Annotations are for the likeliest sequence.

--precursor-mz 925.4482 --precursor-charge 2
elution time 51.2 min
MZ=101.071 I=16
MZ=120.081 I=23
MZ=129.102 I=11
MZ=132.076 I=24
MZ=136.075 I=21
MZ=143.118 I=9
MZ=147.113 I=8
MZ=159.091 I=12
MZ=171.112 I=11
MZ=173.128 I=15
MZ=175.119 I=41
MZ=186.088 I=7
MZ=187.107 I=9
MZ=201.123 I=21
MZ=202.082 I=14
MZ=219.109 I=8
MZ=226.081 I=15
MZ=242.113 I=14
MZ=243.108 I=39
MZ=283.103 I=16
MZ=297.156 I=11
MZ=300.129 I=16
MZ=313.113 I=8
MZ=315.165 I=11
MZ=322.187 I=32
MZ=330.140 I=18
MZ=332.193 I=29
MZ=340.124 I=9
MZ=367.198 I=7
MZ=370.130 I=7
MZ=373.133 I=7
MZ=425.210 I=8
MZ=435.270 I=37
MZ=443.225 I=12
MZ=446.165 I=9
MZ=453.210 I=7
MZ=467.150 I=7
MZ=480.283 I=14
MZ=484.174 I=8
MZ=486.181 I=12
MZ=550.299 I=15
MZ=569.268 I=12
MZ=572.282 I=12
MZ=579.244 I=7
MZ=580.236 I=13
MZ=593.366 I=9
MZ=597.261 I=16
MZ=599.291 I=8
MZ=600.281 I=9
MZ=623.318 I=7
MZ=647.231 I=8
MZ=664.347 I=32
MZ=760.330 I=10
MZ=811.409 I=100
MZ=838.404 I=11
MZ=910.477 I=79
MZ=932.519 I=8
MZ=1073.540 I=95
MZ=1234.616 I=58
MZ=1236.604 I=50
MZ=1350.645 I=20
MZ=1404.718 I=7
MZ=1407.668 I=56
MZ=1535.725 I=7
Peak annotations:
- 101.07: Q immonium
- 120.08: F immonium
- 136.08: Y immonium
- 173.13: a2
- 175.12: y1
- 186.09: QG internal
- 201.12: b2
- 202.08: SN internal
- 243.11: NQ internal
- 297.16: b3-H2O
- 300.13: NQG internal
- 315.17: b3
- 322.19: y2
- 330.14: SNQ internal
- 425.21: b4-H2O
- 435.27: y3
- 443.23: b4
- 550.30: y4
- 597.26: b6-NH3
- 664.35: y5
- 760.33: b7-NH3
- 811.41: y6
- 910.48: y7
- 1073.54: y8
- 1236.60: y9
- 1350.65: y10
- 1407.67: y11
- 1535.73: y12
Putative peptide: ISNQGNYYVFNDIFR
Certainty: 0.99
Elemental formula: C85H120N22O25
Matched intensity: 65%
Bond coverage: 13 of 14
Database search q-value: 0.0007
Neutral mass: 1848.882 Da
Specificity: one end was not made by the enzyme

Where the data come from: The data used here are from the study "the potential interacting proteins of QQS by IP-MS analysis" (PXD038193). Sampled organism(s): Arabidopsis thaliana. Conditions of this sample: material: anthers; time: flower stage 12-15; genotype: QQS overexpression (35S:QQS-Flag); extract: anti-FLAG immunoprecipitation. Enzyme used for proteolysis: trypsin. Setup: LTQ, HCD.